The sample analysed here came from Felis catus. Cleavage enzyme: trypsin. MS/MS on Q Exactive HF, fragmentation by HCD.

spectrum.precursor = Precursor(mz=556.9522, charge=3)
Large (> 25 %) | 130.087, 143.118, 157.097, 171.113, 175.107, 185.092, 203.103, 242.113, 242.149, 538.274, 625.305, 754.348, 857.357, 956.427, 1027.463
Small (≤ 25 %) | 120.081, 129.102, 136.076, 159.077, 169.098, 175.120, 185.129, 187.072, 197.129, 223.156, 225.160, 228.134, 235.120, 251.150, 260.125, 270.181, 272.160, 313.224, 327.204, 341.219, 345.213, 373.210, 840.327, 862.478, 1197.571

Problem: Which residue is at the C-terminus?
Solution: That is arginine (R).

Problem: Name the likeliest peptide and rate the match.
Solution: TTGLVGLAVCESPHER
Est. probability: 0.99

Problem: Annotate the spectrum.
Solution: 857.357 y7+ | 143.118 internal-GL-CO | 171.113 internal-GL | 242.113 b3-H2O+ | 956.427 y8+ | 625.305 y5+ | 1027.463 y9+ | 175.107 a2+ | 242.149 internal-GLA | 538.274 y4+ | 185.092 b2-H2O+ | 203.103 b2+ | 157.097 internal-VG | 754.348 y6+ | 260.125 b3+ | 270.181 internal-GLV | 175.120 y1+ | 1197.571 y11+ | 159.077 internal-TG | 345.213 a4+ | 341.219 internal-VGLA | 272.160 internal-TGL | 327.204 internal-GLVG | 129.102 internal-VG-CO | 840.327 y7-NH3+ | 235.120 internal-PH | 373.210 b4+ | 185.129 internal-LA

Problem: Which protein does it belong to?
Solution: NADH dehydrogenase [ubiquinone] 1 alpha subcomplex subunit 5 (NDUFA5, A0ABI7W182), residues 8 to 23.